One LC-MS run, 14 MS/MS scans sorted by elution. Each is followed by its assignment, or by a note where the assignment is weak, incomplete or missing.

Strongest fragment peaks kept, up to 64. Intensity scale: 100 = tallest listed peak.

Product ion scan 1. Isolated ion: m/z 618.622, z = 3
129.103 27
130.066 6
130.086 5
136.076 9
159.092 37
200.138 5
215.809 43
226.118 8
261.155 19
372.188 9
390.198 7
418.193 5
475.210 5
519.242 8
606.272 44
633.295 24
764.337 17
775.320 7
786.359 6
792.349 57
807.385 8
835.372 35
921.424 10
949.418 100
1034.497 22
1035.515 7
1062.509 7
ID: YSRPEMANIWSEENK (confident)
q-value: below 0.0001
Source protein: Adenylosuccinate lyase (purB, P72478)
Residues: 5-19
Protein's organism: Streptococcus mutans
Precursor neutral mass: 1852.844 Da
Order not shown by the fragments: Y1-E5, N14-K15
Fragment matches: y2 = 261.155, y3 = 390.198, y4 = 519.242, y5 = 606.272, y6 = 792.349, b5 = 633.295, b6 = 764.337, b7 = 835.372, b7²⁺ = 418.193, b8 = 949.418, b8²⁺ = 475.210, b9 = 1062.509, y1-H2O = 129.103, y1-NH3 = 130.086, y3-H2O = 372.188, y6-NH3 = 775.320, a7 = 807.385, a8 = 921.424, imm Y = 136.076, imm W = 159.092

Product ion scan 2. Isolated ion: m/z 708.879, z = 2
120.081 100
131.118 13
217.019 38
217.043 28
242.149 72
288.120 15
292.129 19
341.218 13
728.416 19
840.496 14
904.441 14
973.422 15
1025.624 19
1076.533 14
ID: IQVVADALNAM[+15.9949]GAK (tentative)
Precursor neutral mass: 1415.743 Da
Fragment matches: y11 = 1076.533, b2 = 242.149, b3 = 341.218

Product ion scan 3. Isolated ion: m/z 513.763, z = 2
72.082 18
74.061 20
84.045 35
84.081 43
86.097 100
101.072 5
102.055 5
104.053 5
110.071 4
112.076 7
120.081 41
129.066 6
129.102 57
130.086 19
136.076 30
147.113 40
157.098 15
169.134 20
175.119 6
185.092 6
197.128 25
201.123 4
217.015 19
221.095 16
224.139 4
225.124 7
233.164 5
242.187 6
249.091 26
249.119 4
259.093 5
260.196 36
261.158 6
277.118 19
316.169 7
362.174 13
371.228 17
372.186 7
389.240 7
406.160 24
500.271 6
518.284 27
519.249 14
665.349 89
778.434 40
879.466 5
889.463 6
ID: M[+15.9949]TIFEELK (confident)
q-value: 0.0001
Source protein: Tyrosine--tRNA ligase (tyrS, Q8DS44)
Residues: 1-8
Protein's organism: Streptococcus mutans
Precursor neutral mass: 1025.511 Da
Order not shown by the fragments: M1-T2
Fragment matches: y1 = 147.113, y2 = 260.196, y3 = 389.240, y4 = 518.284, y5 = 665.349, y6 = 778.434, b2 = 249.091, b3 = 362.174, y1-H2O = 129.102, y1-NH3 = 130.086, y2-H2O = 242.187, y3-H2O = 371.228, y4-H2O = 500.271, b2-CH4SO = 185.092, a2 = 221.095, int(IF-CO) = 233.164, int(EE) = 259.093, int(IF) = 261.158, int(FE) = 277.118, int(FEE) = 406.160, int(IFEE) = 519.249, imm T = 74.061, imm E-H2O = 84.045, imm K-NH3 = 84.081, imm L/I = 86.097, imm E = 102.055, imm M = 104.053, imm F = 120.081

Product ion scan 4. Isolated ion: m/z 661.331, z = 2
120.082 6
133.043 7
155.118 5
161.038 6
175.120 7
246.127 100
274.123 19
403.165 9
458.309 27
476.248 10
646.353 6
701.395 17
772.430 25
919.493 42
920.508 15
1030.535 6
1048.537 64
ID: C[+57.0215]IEFAQDIGIR (confident)
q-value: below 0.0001
Precursor neutral mass: 1320.647 Da
Order not shown by the fragments: C1-I2, Q6-D7, I8-I10
Fragment matches: y1 = 175.120, y4 = 458.309, y6 = 701.395, y7 = 772.430, y8 = 919.493, y9 = 1048.537, b2 = 274.123, b3 = 403.165, y9-H2O = 1030.535, a1 = 133.043, a2 = 246.127, imm F = 120.082

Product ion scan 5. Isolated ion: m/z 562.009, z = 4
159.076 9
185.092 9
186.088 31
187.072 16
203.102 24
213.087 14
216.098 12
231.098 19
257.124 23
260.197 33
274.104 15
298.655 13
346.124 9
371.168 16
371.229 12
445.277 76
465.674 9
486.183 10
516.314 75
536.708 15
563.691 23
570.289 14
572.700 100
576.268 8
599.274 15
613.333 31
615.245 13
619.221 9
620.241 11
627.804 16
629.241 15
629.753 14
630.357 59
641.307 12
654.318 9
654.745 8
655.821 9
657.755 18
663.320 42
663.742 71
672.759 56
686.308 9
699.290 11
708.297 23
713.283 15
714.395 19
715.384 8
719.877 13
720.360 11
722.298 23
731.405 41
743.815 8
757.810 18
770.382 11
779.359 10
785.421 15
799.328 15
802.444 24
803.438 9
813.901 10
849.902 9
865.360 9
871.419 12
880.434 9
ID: EGEGDIC[+57.0215]QDC[+57.0215]HKWQNLKK (tentative)
Precursor neutral mass: 2244.007 Da
Fragment matches: b2 = 187.072, y12-H2O²⁺ = 813.901, a2 = 159.076

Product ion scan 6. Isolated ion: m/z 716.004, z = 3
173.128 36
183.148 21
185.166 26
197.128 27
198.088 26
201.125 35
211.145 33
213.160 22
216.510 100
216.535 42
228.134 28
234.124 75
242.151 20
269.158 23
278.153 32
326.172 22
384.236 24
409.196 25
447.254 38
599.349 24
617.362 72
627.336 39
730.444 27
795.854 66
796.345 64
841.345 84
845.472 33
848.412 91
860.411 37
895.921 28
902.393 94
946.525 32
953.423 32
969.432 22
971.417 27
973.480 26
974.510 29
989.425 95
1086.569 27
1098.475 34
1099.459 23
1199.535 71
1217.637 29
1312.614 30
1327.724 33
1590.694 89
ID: AGINTVYDLTEKSESEMMK (confident)
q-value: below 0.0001
Source protein: DNA-directed RNA polymerase subunit alpha (rpoA, Q8DS36)
Residues: 267-285
Protein's organism: Streptococcus mutans
Precursor neutral mass: 2144.990 Da
Order not shown by the fragments: A1-I3, T5-V6, Y7-D8, S13-E16, M18-K19
Fragment matches: y2 = 278.153, y3 = 409.196, y7 = 841.345, y8 = 969.432, y9 = 1098.475, y10 = 1199.535, y11 = 1312.614, y13 = 1590.694, y13²⁺ = 795.854, y15²⁺ = 895.921, b3 = 242.151, b16-H2O²⁺ = 860.411

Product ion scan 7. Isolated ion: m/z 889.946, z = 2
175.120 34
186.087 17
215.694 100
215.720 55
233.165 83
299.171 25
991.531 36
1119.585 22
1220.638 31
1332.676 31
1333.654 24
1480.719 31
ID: NALEMTQTQAANLFAR (fairly confident)
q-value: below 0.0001
Source protein: HIT family protein (IGS65_005810, A0AAX1K104)
Residues: 49-64
Protein's organism: Streptococcus mutans
Precursor neutral mass: 1777.877 Da
Order not shown by the fragments: N1-A2, E4-M5, T8-A15
Fragment matches: y1 = 175.120, y9 = 991.531, y10 = 1119.585, y11 = 1220.638, y13 = 1480.719, b2 = 186.087, b3 = 299.171

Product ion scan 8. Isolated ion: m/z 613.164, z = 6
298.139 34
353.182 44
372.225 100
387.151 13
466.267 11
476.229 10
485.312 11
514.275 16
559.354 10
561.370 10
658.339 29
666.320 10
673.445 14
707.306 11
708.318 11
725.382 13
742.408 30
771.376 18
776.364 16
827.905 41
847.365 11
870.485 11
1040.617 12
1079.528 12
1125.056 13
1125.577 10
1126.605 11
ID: IKKDPSTAADVFSLPHDQLGQLVDSGVIQEIPQK (tentative)
Precursor neutral mass: 3672.940 Da
Fragment matches: y3 = 372.225, y6 = 742.408, b4 = 485.312, b10²⁺ = 514.275, b11 = 1126.605, y6-NH3 = 725.382

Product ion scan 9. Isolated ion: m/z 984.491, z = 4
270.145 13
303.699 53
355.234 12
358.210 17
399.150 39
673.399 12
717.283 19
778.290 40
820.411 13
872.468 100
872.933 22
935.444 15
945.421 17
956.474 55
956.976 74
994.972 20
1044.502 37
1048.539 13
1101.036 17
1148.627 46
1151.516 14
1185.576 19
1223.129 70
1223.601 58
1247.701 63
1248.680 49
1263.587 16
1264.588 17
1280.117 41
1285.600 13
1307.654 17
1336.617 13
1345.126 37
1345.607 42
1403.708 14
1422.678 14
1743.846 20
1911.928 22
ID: LIQQYENM[+15.9949]NLINPFIVVDTNHDNSGKNYLEQVR (fairly confident)
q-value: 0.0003
Source protein: Phospho-2-dehydro-3-deoxyheptonate aldolase (IGS65_009270, A0AAX1K274)
Residues: 245-277
Protein's organism: Streptococcus mutans
Precursor neutral mass: 3933.935 Da
Order not shown by the fragments: L1-L10, N12-F14, D18-H21, N23-R33
Fragment matches: y11 = 1307.654, y12 = 1422.678, y16²⁺ = 945.421, y17²⁺ = 994.972, y18²⁺ = 1044.502, y19²⁺ = 1101.036, y22²⁺ = 1280.117, b10 = 1263.587, int(PFI) = 358.210, b10 M+1 = 1264.588

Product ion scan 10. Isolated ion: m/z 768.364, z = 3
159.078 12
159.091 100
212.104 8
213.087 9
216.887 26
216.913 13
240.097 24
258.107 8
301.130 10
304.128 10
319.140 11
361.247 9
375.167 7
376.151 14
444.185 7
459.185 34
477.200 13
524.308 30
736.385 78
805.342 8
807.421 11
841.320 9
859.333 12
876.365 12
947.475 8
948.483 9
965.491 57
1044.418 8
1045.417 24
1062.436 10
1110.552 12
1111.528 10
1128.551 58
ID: EQFGNWNWIYGTAPDYTIK (confident)
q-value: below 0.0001
Source protein: lipoate--protein ligase (IGS65_008310, A0AAX1K295)
Residues: 231-249
Protein's organism: Streptococcus mutans
Precursor neutral mass: 2302.070 Da
Order not shown by the fragments: E1-Q2, F3-N7, G11-T12, P14-D15, T17-K19
Fragment matches: y3 = 361.247, y4 = 524.308, y6 = 736.385, y7 = 807.421, y9 = 965.491, y10 = 1128.551, b2 = 258.107, b7 = 876.365, b8 = 1062.436, y9-H2O = 947.475, y9-NH3 = 948.483, y10-H2O = 1110.552, y10-NH3 = 1111.528, b2-H2O = 240.097, b4-H2O = 444.185, b7-NH3 = 859.333, b8-H2O = 1044.418, b8-NH3 = 1045.417, int(GT) = 159.078, int(PD) = 213.087, int(NW) = 301.130, int(FGN) = 319.140, int(PDY) = 376.151, int(PDYT) = 477.200, imm W = 159.091

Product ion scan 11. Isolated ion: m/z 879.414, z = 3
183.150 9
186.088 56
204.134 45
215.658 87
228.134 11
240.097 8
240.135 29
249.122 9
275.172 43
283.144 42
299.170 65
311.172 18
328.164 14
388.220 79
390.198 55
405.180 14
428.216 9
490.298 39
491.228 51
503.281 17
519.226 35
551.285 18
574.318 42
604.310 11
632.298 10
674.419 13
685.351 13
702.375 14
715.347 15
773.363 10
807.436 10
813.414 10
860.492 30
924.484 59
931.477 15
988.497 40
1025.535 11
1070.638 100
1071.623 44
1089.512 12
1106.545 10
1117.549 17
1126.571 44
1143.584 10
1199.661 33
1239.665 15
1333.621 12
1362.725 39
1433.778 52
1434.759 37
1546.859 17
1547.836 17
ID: ANLFTGWADVDLSEEGTQQAIDAGK (fairly confident)
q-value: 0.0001
Source protein: 2,3-bisphosphoglycerate-dependent phosphoglycerate mutase (gpmA, P59161)
Residues: 17-41
Protein's organism: Streptococcus mutans
Precursor neutral mass: 2635.220 Da
Order not shown by the fragments: A1-N2, F4-G6, W7-L12, S13-E14, T17-Q18, G24-K25
Fragment matches: y2 = 204.134, y3 = 275.172, y4 = 390.198, y5 = 503.281, y6 = 574.318, y7 = 702.375, y9 = 931.477, y10 = 988.497, y11 = 1117.549, y13 = 1333.621, b2 = 186.088, b3 = 299.170, b6 = 604.310, y7-NH3 = 685.351, y8-NH3 = 813.414, y14-NH3²⁺ = 715.347, b7-NH3 = 773.363, int(QAID) = 428.216

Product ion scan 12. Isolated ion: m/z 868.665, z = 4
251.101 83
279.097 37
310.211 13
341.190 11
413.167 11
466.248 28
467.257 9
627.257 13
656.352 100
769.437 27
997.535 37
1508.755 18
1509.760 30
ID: DYFFNSEDTEKFPVIMPEGEVDIIPFAHGK (tentative)
Precursor neutral mass: 3470.631 Da
Fragment matches: y3 = 341.190, y6 = 656.352, y7 = 769.437, y9 = 997.535, y14 = 1508.755, b2 = 279.097, a2 = 251.101, int(PVI) = 310.211, int(PEGE) = 413.167, int(PEGEVD) = 627.257, y14 M+1 = 1509.760

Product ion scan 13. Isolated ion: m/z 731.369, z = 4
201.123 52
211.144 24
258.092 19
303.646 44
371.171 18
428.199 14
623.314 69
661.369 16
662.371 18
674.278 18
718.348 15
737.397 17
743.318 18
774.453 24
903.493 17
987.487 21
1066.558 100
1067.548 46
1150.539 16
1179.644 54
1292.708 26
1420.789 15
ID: SITDPC[+57.0215]LGWENTQQLIYEIYHTLK (fairly confident)
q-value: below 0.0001
Source protein: Phospho-2-dehydro-3-deoxyheptonate aldolase (IGS65_009270, A0AAX1K274)
Residues: 319-342
Protein's organism: Streptococcus mutans
Precursor neutral mass: 2921.447 Da
Order not shown by the fragments: S1-I2, T3-C6, L7-Q13, Q14-L15, Y20-K24
Fragment matches: y5 = 661.369, y6 = 774.453, y7 = 903.493, y8 = 1066.558, y9 = 1179.644, y11 = 1420.789, b2 = 201.123, b6 = 674.278, int(PC[+57.0215]) = 258.092, int(PC[+57.0215]LG) = 428.199, int(PC[+57.0215]LGWE) = 743.318

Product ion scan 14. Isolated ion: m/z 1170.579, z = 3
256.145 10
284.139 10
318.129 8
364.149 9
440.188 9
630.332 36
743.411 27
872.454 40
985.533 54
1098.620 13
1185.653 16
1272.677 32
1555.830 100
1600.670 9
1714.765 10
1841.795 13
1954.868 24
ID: SFEFYNDANVEHFIQIPWSSIIEIGANVNR (fairly confident)
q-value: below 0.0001
Source protein: DUF956 family protein (IGS65_009070, A0AAX1K232)
Residues: 34-63
Protein's organism: Streptococcus mutans
Precursor neutral mass: 3508.715 Da
Order not shown by the fragments: S1-E3, F4-F13, I14-Q15, P17-W18, G25-R30
Fragment matches: y6 = 630.332, y7 = 743.411, y8 = 872.454, y9 = 985.533, y10 = 1098.620, y11 = 1185.653, y12 = 1272.677, y14 = 1555.830, b3 = 364.149, b13 = 1600.670, b15 = 1841.795, b16 = 1954.868, int(PW-CO) = 256.145, int(PW) = 284.139

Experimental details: Sample: Streptococcus mutans serotype C. Bligh and Dyer protein extraction, trypsin/Lys-C digestion, nanoLC on C18 with a 260 min gradient, Q Exactive HF Orbitrap, label-free, data-dependent acquisition. The protein sample was treated with trypsin for digestion. Mass spectrometer used: Q Exactive HF.